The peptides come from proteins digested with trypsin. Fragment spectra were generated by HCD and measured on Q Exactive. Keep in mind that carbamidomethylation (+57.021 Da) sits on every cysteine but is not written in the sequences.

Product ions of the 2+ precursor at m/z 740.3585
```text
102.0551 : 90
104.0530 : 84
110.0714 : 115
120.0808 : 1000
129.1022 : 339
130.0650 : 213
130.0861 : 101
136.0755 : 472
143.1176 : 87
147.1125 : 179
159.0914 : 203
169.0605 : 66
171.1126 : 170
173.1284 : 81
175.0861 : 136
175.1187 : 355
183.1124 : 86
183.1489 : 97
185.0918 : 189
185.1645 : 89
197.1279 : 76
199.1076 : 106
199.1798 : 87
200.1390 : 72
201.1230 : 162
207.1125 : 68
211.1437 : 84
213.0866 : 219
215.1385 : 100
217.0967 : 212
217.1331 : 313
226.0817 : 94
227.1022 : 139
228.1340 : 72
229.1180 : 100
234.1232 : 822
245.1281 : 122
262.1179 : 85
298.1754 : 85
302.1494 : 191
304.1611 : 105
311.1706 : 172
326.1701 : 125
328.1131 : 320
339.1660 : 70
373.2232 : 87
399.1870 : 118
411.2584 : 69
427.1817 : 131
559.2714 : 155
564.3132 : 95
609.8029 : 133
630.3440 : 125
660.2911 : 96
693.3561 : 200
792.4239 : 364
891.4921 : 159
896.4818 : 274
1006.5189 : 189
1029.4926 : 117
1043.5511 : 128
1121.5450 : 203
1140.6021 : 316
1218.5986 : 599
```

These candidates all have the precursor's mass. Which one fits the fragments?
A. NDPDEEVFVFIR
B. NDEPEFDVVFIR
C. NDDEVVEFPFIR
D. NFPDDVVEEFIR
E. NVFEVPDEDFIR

Option D. Matches among the b and y ions: 1 for A, 1 for B, 1 for C, 10 for D and 1 for E.

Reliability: 0.99
Explained peaks:
120.0808: F immonium
234.1232: a2
1218.5986: y10
792.4239: y6
175.1187: y1
328.1131: PDD internal
1121.5450: y9
693.3561: y5
1006.5189: y8
891.4921: y7
609.8029: y10 2+
427.1817: PDDV internal
564.3132: y4
102.0551: E immonium
262.1179: b2